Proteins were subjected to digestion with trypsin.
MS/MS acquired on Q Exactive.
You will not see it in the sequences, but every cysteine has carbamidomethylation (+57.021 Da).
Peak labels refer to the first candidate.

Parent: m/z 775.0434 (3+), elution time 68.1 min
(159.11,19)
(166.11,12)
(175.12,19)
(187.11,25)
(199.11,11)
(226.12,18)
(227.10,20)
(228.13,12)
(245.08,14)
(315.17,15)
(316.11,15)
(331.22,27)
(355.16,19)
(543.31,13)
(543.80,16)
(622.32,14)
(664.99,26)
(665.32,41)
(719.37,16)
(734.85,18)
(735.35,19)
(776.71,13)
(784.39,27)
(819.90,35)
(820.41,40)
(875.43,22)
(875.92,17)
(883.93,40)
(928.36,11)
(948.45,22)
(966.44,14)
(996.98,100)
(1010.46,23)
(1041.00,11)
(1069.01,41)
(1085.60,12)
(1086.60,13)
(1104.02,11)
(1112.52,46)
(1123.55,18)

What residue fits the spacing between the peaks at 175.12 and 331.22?
Difference 156.10, in line with arginine (R) (residue mass 156.10).

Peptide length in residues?
Residue count: 21.

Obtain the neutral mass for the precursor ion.
2322.108 Da = 3 × (m/z − 1.00728).

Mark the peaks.
a2 at 159.11 | y2 2+ at 166.11 | y1 at 175.12 | b2 at 187.11 | int(PE-CO) at 199.11 | b3-H2O at 226.12 | int(PE) at 227.10 | int(NL) at 228.13 | int(NLS) at 315.17 | y2 at 331.22 | int(PEQ) at 355.16 | y12 2+ at 734.85 | y12 2+ isotope at 735.35 | y13 2+ at 784.39 | y14 2+ at 819.90 | y14 2+ isotope at 820.41 | y15 2+ at 883.93 | y16 2+ at 948.45 | b10-H2O at 966.44 | y17 2+ at 996.98 | y19 2+ at 1069.01 | y20-NH3 2+ at 1104.02 | y20 2+ at 1112.52

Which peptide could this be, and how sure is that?
VSGSPEQAVEENLSSYSLDRR (confidence 0.99)

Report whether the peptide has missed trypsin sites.
1 found, after R20.

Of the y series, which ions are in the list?
y1, y2, y12, y13, y14, y15, y16, y17, y19 and y20.

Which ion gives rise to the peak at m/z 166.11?
The signal at m/z 166.11 is annotated y2 2+: the last 2 residues (RR), charge 2+.